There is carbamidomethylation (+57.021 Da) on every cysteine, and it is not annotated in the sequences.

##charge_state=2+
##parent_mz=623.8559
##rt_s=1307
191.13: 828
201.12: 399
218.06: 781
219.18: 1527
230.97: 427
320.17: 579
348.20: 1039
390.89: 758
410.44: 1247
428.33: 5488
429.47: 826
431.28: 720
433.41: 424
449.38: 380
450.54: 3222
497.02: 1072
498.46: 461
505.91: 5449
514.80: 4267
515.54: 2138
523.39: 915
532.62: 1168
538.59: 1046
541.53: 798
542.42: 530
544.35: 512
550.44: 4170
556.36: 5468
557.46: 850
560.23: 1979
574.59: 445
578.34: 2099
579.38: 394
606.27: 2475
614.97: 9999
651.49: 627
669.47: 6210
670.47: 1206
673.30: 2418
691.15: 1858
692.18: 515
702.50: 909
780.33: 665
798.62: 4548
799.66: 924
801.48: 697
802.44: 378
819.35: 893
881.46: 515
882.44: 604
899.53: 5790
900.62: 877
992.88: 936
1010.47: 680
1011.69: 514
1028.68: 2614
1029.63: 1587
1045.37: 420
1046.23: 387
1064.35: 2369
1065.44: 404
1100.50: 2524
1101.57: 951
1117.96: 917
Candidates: {"FAETEIKPIAK": "secure, 99%"}
Calculated mass: 1245.6969 Da
Error: +0.3 ppm
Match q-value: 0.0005
Source protein: Acyl-CoA dehydrogenase (acdA_1, A0A136WBL6)
Position in protein: 19-29
Organism: Anaerotignum neopropionicum
Observed mass: 1245.697 Da
Order not fixed by the main ion series: P8-I9
Assigned peaks:
| m/z | ion |
|---|---|
| 191.13 | a2 |
| 218.06 | y2 |
| 219.18 | b2 |
| 320.17 | a3 |
| 348.20 | b3 |
| 410.44 | b7^2+ or y4-18 |
| 428.33 | y4 |
| 429.47 | y4 M+1 |
| 431.28 | b4-18 |
| 449.38 | b4 |
| 450.54 | y8^2+ |
| 514.80 | y9^2+ |
| 550.44 | y10^2+ |
| 556.36 | y5 |
| 557.46 | y5 M+1 |
| 560.23 | b5-18 |
| 578.34 | b5 |
| 579.38 | b5 M+1 |
| 614.97 | prec-18^2+ |
| 651.49 | y6-18 |
| 669.47 | y6 |
| 670.47 | y6 M+1 |
| 673.30 | b6-18 |
| 691.15 | b6 |
| 692.18 | b6 M+1 |
| 798.62 | y7 |
| 799.66 | y7 M+1 |
| 801.48 | b7-18 |
| 819.35 | b7 |
| 881.46 | y8-18 |
| 882.44 | y8-17 |
| 899.53 | y8 |
| 900.62 | y8 M+1 |
| 1028.68 | y9 |
| 1100.50 | b10 |
| 1101.57 | b10 M+1 |

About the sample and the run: Organisms in this study: Acetobacterium wieringae and Anaerotignum neopropionicum DSM 3847. Recorded for this sample: strain: Acetobacterium wieringae strain JM + Anaerotignum neopropionicum DSM 3847; material: cell pellet; treatment: carbon monoxide with 20 mM acetate; medium: basal medium with 1 mM formate, 0.1 g/L yeast extract, 20 mM acetate, CO/N2/CO2 (50:30:20) headspace; time: day 15; extract: SDS lysate, in-gel trypsin digest; fraction: gel slice 3. Protease used: trypsin. The instrument in this experiment was LTQ Orbitrap; ions were fragmented by CID. Expect fragment mass errors of up to 0.5 m/z.